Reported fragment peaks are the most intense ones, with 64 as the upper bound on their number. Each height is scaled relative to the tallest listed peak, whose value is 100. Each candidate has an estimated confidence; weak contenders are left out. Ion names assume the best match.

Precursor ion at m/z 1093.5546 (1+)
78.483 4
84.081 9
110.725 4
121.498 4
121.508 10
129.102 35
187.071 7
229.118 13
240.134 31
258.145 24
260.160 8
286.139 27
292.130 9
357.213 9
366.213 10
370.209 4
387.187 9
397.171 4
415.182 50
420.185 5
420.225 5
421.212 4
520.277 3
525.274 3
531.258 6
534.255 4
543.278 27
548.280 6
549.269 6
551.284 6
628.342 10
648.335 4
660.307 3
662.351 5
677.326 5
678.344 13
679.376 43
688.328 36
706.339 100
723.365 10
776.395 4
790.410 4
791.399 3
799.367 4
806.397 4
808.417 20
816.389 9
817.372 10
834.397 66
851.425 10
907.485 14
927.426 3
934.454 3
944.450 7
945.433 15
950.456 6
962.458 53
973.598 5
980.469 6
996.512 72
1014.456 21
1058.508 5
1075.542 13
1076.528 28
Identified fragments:
260.160,y2
551.284,y4
679.376,y5
808.417,y6
907.485,y7
187.071,b2
286.139,b3
415.182,b4
543.278,b5
706.339,b6
834.397,b7
962.458,b8
370.209,y3-H2O
534.255,y4-NH3
662.351,y5-NH3
790.410,y6-H2O
791.399,y6-NH3
397.171,b4-H2O
688.328,b6-H2O
816.389,b7-H2O
817.372,b7-NH3
944.450,b8-H2O
945.433,b8-NH3
258.145,a3
387.187,a4
678.344,a6
1075.542,precursor-H2O
1076.528,precursor-NH3
229.118,internal-EV
292.130,internal-YQ
357.213,internal-VEK
420.185,internal-YQQ
420.225,internal-KYQ
520.277,internal-VEKY
548.280,internal-KYQQ
549.269,internal-EKYQ
84.081,K-NH3 immonium
Leading candidate: GEVEKYQQL 0.99
Molecular formula: C48H76N12O17 | Mass error: +2.0 ppm | Matched intensity: 70% | Bonds covered: 7 of 8 | Protein: Prefoldin subunit 6 (PFDN6, O15212) | Organism: Homo sapiens | Residues whose order the peaks leave open: G1-E2

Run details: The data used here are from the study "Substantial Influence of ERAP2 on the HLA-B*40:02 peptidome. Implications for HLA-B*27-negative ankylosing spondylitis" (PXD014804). Taxonomy: Homo sapiens. The study asks how the aminopeptidase ERAP2 shapes the peptide repertoire presented by HLA-B*40:02, an MHC class I allele linked to ankylosing spondylitis. HLA-B*40:02-bound peptides from wild-type and CRISPR ERAP2-knockout C1R-B*40:02 transfectant cells were compared by label-free quantitative LC-MS/MS, with three independent preparations per cell line. Conditions of this sample: strain: HMy2.C1R transfected with HLA-B*40:02; material: B lymphoblastoid cells; extract: HLA class I-bound peptides (W6/32 immunoaffinity, acid elution). The peptides were measured without protease digestion. The fragmentation method was HCD, and the measurements were made on Q Exactive.